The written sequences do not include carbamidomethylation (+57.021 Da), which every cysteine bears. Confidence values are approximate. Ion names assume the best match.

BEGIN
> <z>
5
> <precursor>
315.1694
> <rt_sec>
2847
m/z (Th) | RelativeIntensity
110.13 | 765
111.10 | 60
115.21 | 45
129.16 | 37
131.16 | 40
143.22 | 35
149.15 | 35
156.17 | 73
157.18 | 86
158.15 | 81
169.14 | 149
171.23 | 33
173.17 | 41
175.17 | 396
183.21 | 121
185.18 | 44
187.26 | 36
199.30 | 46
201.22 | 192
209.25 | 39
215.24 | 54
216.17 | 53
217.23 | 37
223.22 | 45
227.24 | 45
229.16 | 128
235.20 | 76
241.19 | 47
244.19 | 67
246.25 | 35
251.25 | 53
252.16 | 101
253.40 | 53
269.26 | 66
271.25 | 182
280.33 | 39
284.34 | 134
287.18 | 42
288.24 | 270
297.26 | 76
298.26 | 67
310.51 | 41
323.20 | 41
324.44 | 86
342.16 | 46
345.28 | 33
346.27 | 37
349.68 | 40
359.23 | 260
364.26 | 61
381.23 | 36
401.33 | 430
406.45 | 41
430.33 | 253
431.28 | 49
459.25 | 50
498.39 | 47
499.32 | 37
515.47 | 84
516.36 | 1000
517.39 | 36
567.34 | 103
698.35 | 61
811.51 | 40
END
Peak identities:
m/z 175.17: y1
m/z 288.24: y2
m/z 359.23: y3
m/z 430.33: y4
m/z 567.34: y5
m/z 284.34: y5^2
m/z 698.35: y6
m/z 811.51: y7
m/z 406.45: y7^2
m/z 183.21: b3^2
m/z 381.23: b7^2
m/z 157.18: y1-H2O
m/z 516.36: y9-H2O^2
m/z 271.25: y2-NH3 or y7^3
m/z 110.13: immonium H
m/z 431.28: y4 isotope
Best hit: LNHSATHLMHAALR 0.99
PTMs: none
Formula: C67H110N24O18S
Calculated mass: 1570.8151 Da
Precursor error: -2.8 ppm
Measured neutral mass: 1570.811 Da
Order not fixed by the main ion series: L1-H3, S4-H7

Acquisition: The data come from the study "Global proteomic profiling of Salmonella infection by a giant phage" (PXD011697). Sample details: organism: Salmonella enterica serovar Typhimurium; material: cells; medium: M9CA medium with glucose. Protease used: trypsin. Source instrument: Orbitrap Fusion Lumos. The fragment scans are low resolution (about ±0.5 m/z).